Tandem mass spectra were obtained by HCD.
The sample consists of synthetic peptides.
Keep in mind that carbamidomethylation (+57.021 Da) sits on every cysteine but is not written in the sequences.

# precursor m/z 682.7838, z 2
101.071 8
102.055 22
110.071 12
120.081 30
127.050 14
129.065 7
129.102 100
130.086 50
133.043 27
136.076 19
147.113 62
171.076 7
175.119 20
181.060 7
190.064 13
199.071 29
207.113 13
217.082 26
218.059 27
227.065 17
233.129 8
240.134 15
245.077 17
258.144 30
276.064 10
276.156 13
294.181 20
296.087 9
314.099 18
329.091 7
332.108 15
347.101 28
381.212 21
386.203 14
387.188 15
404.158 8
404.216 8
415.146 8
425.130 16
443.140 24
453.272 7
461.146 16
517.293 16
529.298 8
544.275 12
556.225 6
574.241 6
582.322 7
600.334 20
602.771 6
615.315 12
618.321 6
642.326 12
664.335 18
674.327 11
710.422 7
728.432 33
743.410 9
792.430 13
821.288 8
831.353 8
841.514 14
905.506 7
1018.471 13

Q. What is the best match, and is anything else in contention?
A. CGECDKAYSFK
ID confidence: 99%

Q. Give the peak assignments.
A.
mz,ion
147.113,y1
294.181,y2
381.212,y3
544.275,y4
615.315,y5
743.410,y6
1018.471,y8
602.771,y10++
218.059,b2
347.101,b3
821.288,b7
129.102,y1-H2O
130.086,y1-NH3
329.091,b3-H2O
133.043,a1
190.064,a2
404.158,internal-CDK
102.055,imm(E)
120.081,imm(F)
136.076,imm(Y)